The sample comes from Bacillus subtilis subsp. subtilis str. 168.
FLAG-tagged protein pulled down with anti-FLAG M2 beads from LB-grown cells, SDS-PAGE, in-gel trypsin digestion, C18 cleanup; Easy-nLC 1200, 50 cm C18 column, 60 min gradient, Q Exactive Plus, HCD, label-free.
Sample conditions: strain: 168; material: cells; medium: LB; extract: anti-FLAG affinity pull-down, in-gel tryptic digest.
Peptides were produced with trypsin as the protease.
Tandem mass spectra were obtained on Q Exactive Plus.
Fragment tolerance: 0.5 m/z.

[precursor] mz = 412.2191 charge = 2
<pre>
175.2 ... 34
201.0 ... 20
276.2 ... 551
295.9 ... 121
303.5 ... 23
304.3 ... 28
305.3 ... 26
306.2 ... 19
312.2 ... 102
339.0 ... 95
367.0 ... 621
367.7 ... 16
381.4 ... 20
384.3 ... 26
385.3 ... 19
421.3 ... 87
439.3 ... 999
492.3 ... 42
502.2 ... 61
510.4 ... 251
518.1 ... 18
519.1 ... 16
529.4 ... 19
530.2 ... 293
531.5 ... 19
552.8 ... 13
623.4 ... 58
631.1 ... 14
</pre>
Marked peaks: 175.2 y1, 276.2 y2, 439.3 y3, 510.4 y4, 623.4 y5, 312.2 y5²⁺, 421.3 y3-H2O, 492.3 y4-H2O, 339.0 y6-H2O²⁺
ID: EALAYTR [99%]
Calculated monoisotopic mass: 822.4236 Da
Precursor error: +0.1 ppm
Matched intensity: 61%
Bonds covered: 5 of 6
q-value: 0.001
Precursor neutral mass: 822.424 Da
Order taken from the database: E1-A2